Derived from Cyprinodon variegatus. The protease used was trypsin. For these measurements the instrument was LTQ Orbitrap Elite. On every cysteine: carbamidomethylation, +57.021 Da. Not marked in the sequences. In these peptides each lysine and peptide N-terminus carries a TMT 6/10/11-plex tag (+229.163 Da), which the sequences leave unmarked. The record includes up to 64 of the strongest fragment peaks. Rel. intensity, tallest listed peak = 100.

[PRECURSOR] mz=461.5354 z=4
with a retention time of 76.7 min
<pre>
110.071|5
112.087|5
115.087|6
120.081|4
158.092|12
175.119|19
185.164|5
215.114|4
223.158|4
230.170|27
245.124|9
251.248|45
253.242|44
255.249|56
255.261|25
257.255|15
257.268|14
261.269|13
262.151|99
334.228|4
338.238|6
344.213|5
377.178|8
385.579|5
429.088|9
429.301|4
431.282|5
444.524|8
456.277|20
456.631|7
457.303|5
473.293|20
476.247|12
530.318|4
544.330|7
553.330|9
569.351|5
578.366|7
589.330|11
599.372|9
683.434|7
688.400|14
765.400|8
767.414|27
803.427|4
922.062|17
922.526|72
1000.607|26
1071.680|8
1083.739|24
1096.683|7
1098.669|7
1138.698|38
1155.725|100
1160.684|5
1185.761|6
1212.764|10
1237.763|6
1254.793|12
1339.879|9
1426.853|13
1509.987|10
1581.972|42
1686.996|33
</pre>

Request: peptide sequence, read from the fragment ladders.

The precursor is at m/z 461.5354, its charge is 4+, and its neutral mass is 1842.112 Da.

For the y series, read from the C-terminus and start from water plus a proton (19.018):
y1 175.119: +156.101 = R
y2 262.151: +87.032 = S
y3 377.178: +115.027 = D
y4 476.247: +99.069 = V
y5 589.330: +113.083 = L/I
y6 688.400: +99.070 = V
y7 803.427: +115.027 = D
y8 1160.684: +357.257 = K(+229.16)
Last y -> MH+ (whole peptide): 682.44 = an open gap

b ions in order from the N-terminus, measured from a proton (1.007):
b(n) 683.434: +682.427 = an open gap
b(n) 1155.725: +472.291 = a gap consistent with D + K(+229.16)
b(n) 1254.793: +99.068 = V
b(n) 1581.972: +327.179 = an open gap
Gap between the last b ion and the whole peptide (MH+, less water): 243.14 = a gap consistent with R + S

That gives [682.427]KDVLVDSR; these steps do not settle the rest. Mass does not tell L from I, so L stands for either.

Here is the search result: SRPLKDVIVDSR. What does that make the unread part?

682.427: (tmt)-SRPL, 682.433 by calculation
Calculated mass 1842.109 Da; observed 1842.112 Da.

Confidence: firm, 99%
Fragment annotation:
immonium R-NH3: 112.09
y1-NH3: 158.09
y1: 175.12
tag ion: 230.17
y2-NH3: 245.12
y2: 262.15
y3: 377.18
b2-NH3: 456.28
b8+++: 456.63
int KD: 473.29
y4: 476.25
b3-NH3: 553.33
b6++: 578.37
y5: 589.33
b4: 683.43
y6: 688.40
y7: 803.43
precursor++: 922.06
b6-NH3: 1138.70
b6: 1155.73
y8: 1160.68
b7-NH3: 1237.76
b7: 1254.79
b10: 1581.97